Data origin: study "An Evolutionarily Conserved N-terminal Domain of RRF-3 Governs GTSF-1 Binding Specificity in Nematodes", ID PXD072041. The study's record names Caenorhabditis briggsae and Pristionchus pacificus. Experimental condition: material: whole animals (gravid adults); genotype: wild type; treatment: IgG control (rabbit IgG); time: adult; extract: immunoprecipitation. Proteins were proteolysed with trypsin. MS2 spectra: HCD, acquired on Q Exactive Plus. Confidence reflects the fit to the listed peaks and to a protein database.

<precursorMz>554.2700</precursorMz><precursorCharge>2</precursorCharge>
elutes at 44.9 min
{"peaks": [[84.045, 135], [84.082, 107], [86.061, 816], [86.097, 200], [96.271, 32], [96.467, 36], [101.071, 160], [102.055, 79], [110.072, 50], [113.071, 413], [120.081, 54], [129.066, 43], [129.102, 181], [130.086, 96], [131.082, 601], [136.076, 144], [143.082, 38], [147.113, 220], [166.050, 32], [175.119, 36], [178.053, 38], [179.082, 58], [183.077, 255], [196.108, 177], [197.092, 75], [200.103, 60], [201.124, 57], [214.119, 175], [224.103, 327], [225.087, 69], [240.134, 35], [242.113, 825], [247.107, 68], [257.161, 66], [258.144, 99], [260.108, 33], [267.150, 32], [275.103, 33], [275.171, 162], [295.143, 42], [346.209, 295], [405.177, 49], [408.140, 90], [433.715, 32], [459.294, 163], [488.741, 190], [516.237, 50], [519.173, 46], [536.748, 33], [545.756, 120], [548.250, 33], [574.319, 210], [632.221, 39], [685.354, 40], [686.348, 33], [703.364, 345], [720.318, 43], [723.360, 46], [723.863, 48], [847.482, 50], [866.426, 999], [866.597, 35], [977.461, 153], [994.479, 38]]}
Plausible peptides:
1. KEM[Oxidation]EDIAQK [very high, 99%]
PTMs: oxidation on M3; Chemical formula: C45H78N12O18S; Error: -2.1 ppm; Bonds covered: 7 of 8; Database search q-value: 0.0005; Protein's organism: Pristionchus pacificus; Neutral mass: 1106.525 Da; Residues whose order the peaks leave open: K1-E2
Marked peaks: {"E-H2O immonium": 84.045, "K-NH3 immonium": 84.082, "L/I immonium": 86.097, "Q immonium": 101.071, "E immonium": 102.055, "y1-H2O": 129.102, "y1-NH3": 130.086, "y1": 147.113, "b2-H2O": 240.134, "y2-H2O": 257.161, "b2": 258.144, "y2": 275.171, "y3": 346.209, "b3": 405.177, "y4": 459.294, "prec-NH3²⁺": 545.756, "y5": 574.319, "b5-NH3": 632.221, "y6-H2O": 685.354, "y6": 703.364}